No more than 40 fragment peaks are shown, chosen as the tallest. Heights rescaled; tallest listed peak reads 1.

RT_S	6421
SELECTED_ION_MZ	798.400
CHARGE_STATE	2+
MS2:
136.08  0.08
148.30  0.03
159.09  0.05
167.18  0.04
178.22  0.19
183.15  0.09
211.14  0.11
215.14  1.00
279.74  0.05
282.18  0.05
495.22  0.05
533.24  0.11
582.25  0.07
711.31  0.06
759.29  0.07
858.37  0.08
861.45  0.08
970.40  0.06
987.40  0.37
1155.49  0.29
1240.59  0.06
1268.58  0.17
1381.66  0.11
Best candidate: VEHESFEEPALIPV
Confidence in the match: 0.99
Protein match: Nectin-2 (NECTIN2, Q92692) | Protein positions: 240-253 | Precursor neutral mass: 1594.785 Da | Specificity: one end was not made by the enzyme | Residues the ladder does not order: V1-E4, F6-E7, P9-A10, P13-V14
Peak assignments: internal IP-CO 183.15, internal IP 211.14, y2 215.14, internal PAL 282.18, b4 495.22, b5 582.25, b6-H2O 711.31, b7 858.37, b8 987.40, b10 1155.49, a11 1240.59, b11 1268.58, b12 1381.66

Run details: Organism: Homo sapiens. Conditions of this sample: material: retinal pigment epithelium, organelle-enriched fraction; clinical group: early AMD (Minnesota Grading System stage 2). Proteolysis was carried out with trypsin. Recorded on Orbitrap Fusion Lumos.